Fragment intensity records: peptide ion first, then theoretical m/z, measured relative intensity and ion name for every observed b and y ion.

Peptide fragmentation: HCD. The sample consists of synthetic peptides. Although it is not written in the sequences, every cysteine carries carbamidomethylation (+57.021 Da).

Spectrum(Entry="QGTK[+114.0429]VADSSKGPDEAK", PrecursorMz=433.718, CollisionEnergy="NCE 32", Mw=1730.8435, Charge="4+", peakList=[(147.113,260,"y1"),(218.150,330,"y2"),(287.135,60,"b3"),(347.193,70,"y3"),(372.698,110,"y7^2+"),(416.214,160,"y8^2+"),(459.730,530,"y9^2+"),(517.243,500,"y10^2+"),(552.762,590,"y11^2+"),(559.272,160,"y5"),(602.296,160,"y12^2+"),(616.294,1000,"y6"),(744.389,190,"y7"),(831.421,80,"y8"),(918.453,110,"y9")])

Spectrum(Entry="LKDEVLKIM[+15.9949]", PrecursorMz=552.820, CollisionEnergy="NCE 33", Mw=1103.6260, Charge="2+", peakList=[(166.053,270,"y1"),(242.186,530,"b2"),(279.137,250,"y2"),(357.213,270,"b3"),(407.232,480,"y3"),(486.256,70,"b4"),(496.278,670,"y8^2+"),(520.316,450,"y4"),(585.324,200,"b5"),(619.385,230,"y5"),(698.408,500,"b6"),(748.427,230,"y6"),(826.503,80,"b7"),(863.454,1000,"y7")])

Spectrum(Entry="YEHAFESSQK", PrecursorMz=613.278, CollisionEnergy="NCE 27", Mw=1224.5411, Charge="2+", peakList=[(147.113,60,"y1"),(275.171,20,"y2"),(293.113,60,"b2"),(362.203,20,"y3"),(430.172,190,"b3"),(449.235,80,"y4"),(467.225,1000,"y8^2+"),(501.209,90,"b4"),(531.746,100,"y9^2+"),(578.278,60,"y5"),(648.278,40,"b5"),(725.346,180,"y6"),(777.320,50,"b6"),(796.384,250,"y7"),(864.352,20,"b7"),(933.442,140,"y8"),(951.384,20,"b8"),(1079.443,20,"b9")])

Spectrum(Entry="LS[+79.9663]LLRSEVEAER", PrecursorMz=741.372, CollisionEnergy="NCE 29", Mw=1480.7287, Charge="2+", peakList=[(175.119,1000,"y1"),(375.199,710,"y3"),(488.246,180,"y8^2+"),(504.241,130,"y4"),(544.788,170,"y9^2+"),(601.330,900,"y10^2+"),(603.310,420,"y5"),(819.384,480,"y7")])

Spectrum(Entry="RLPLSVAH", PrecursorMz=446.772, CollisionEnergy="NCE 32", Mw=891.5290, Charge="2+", peakList=[(156.077,1000,"y1"),(227.114,190,"y2"),(270.192,20,"b2"),(413.214,20,"y4"),(480.329,40,"b4"),(567.361,150,"b5"),(623.351,20,"y6"),(666.430,200,"b6"),(737.467,380,"b7")])

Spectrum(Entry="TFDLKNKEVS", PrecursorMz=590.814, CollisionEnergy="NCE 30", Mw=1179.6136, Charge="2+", peakList=[(106.050,132,"y1"),(205.118,342,"y2"),(249.123,684,"b2"),(334.161,53,"y3"),(352.701,53,"y6^2+"),(364.150,869,"b3"),(409.243,184,"y7^2+"),(462.256,105,"y4"),(466.756,395,"y8^2+"),(477.234,132,"b4"),(488.759,737,"b8^2+"),(538.293,1000,"b9^2+"),(540.290,316,"y9^2+"),(576.299,184,"y5"),(704.394,342,"y6"),(719.372,105,"b6"),(817.478,237,"y7"),(847.467,79,"b7"),(932.505,500,"y8"),(976.510,263,"b8")])

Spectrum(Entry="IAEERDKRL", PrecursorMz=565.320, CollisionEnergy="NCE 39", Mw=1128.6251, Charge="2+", peakList=[(185.128,90,"b2"),(288.203,40,"y2"),(314.171,20,"b3"),(344.217,50,"y5^2+"),(408.738,110,"y6^2+"),(416.298,670,"y3"),(499.773,90,"b8^2+"),(508.778,1000,"y8^2+"),(531.325,50,"y4"),(599.315,50,"b5"),(714.342,830,"b6"),(842.437,80,"b7")])

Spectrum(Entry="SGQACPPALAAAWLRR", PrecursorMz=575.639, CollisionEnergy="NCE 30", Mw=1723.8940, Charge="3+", peakList=[(145.061,50,"b2"),(175.119,40,"y1"),(273.119,110,"b3"),(344.156,100,"b4"),(504.187,20,"b5"),(562.838,90,"y10^2+"),(611.364,1000,"y11^2+"),(691.380,500,"y12^2+"),(726.898,570,"y13^2+"),(790.928,20,"y14^2+")])

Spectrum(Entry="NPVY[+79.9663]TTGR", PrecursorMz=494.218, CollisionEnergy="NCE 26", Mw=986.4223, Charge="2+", peakList=[(175.119,20,"y1"),(212.103,60,"b2"),(232.140,80,"y2"),(311.171,90,"b3"),(333.188,110,"y3"),(388.671,150,"y6^2+"),(434.236,130,"y4"),(437.197,1000,"y7^2+"),(554.201,20,"b4"),(677.265,420,"y5"),(776.334,170,"y6"),(873.387,20,"y7")])

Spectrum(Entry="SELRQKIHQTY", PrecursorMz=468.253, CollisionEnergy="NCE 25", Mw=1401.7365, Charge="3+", peakList=[(182.081,519,"y1"),(217.082,185,"b2"),(283.129,259,"y2"),(411.187,37,"y3"),(428.256,37,"b7^2+"),(496.785,629,"b8^2+"),(537.296,37,"y8^2+"),(548.246,74,"y4"),(560.815,593,"b9^2+"),(593.838,556,"y9^2+"),(611.339,1000,"b10^2+"),(658.359,148,"y10^2+")])

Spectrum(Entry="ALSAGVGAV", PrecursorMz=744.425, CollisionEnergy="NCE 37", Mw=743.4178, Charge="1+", peakList=[(118.086,434,"y1"),(185.128,1000,"b2"),(189.123,396,"y2"),(246.145,434,"y3"),(272.160,849,"b3"),(343.198,94,"b4"),(345.213,132,"y4"),(400.219,642,"b5"),(402.235,38,"y5"),(473.272,38,"y6"),(499.287,57,"b6"),(556.309,76,"b7"),(627.346,19,"b8")])

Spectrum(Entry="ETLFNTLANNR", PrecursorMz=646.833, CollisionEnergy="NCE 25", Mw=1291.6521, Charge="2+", peakList=[(175.119,30,"y1"),(231.098,180,"b2"),(289.162,80,"y2"),(344.182,240,"b3"),(401.712,20,"y7^2+"),(403.205,260,"y3"),(474.242,700,"y4"),(475.246,160,"y8^2+"),(491.250,70,"b4"),(531.788,110,"y9^2+"),(582.312,30,"y10^2+"),(587.326,470,"y5"),(605.293,30,"b5"),(688.374,460,"y6"),(706.341,40,"b6"),(802.417,1000,"y7"),(819.425,20,"b7"),(949.485,650,"y8"),(1062.569,170,"y9")])

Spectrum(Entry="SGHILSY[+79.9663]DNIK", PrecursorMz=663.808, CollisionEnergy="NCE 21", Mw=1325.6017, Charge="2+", peakList=[(147.113,150,"y1"),(260.197,30,"y2"),(282.120,510,"b3"),(374.240,60,"y3"),(395.204,690,"b4"),(489.267,20,"y4"),(508.288,380,"b5"),(534.213,20,"b9^2+"),(591.781,1000,"y9^2+"),(595.320,110,"b6"),(620.292,70,"y10^2+"),(732.296,150,"y5"),(819.328,490,"y6"),(932.412,980,"y7"),(953.376,80,"b8"),(1045.497,320,"y8"),(1067.419,50,"b9"),(1180.503,140,"b10")])

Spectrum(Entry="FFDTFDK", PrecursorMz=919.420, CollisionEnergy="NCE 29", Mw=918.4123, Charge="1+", peakList=[(147.113,60,"y1"),(262.140,300,"y2"),(295.144,190,"b2"),(409.208,620,"y3"),(410.171,370,"b3"),(510.256,1000,"y4"),(511.219,560,"b4"),(625.283,790,"y5"),(658.287,230,"b5"),(772.351,220,"y6"),(773.314,630,"b6")])